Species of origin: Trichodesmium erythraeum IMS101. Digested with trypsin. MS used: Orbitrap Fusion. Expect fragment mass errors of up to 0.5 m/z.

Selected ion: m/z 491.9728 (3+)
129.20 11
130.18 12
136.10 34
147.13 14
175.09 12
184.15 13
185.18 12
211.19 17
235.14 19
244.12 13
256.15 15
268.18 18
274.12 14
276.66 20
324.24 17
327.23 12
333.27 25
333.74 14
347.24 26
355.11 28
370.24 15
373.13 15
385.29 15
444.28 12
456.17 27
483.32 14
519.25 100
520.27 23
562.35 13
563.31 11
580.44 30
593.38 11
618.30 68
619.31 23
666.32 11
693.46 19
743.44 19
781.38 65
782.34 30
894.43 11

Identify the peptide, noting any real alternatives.
KKIPLLYVGDTVK [high, 99%]

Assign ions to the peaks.
* 147.13 = y1
* 347.24 = y3
* 519.25 = y5
* 618.30 = y6
* 781.38 = y7
* 894.43 = y8
* 129.20 = b2++
* 370.24 = b3
* 580.44 = b5
* 693.46 = b6
* 562.35 = b5-H2O
* 136.10 = imm. Y
* 520.27 = y5 13C
* 619.31 = y6 13C
* 782.34 = y7 13C

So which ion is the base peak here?
What appears at m/z 519.25 is y5, namely the last 5 residues (GDTVK), charge 1+.

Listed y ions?
y1, y3, y5, y6, y7 and y8.